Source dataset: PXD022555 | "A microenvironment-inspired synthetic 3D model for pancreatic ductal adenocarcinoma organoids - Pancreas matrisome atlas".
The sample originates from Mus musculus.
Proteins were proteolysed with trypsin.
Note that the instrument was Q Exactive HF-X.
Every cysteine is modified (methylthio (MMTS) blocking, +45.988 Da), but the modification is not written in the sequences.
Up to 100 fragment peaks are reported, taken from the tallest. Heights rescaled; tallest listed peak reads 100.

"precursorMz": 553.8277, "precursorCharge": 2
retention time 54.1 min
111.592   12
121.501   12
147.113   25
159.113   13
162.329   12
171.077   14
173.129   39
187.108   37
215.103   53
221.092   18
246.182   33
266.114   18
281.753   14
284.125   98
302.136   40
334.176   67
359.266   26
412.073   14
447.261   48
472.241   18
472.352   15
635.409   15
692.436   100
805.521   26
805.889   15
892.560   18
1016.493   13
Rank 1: (fo)-SVSIGYLLVK
Confidence: fairly confident, 90%
Mods: formylation on the N-terminus
Elemental formula: C52H87N11O15
Theoretical neutral mass: 1105.6383 Da
Precursor error: +2.3 ppm
Explained intensity: 78%
Cleavages seen: 8 of 9
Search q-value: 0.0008
From protein: Collagen alpha-2(IV) chain (Col4a2, P08122)
Species: Mus musculus
Neutral mass: 1105.641 Da
Stretches of unproven order: S1-V2
Identified fragments:
147.113,y1
187.108,a2
215.103,b2
221.092,int. GY
246.182,y2
284.125,b3-18
302.136,b3
334.176,int. IGY
359.266,y3
447.261,int. IGYL
472.241,b5
472.352,y4
635.409,y5
692.436,y6
805.521,y7
892.560,y8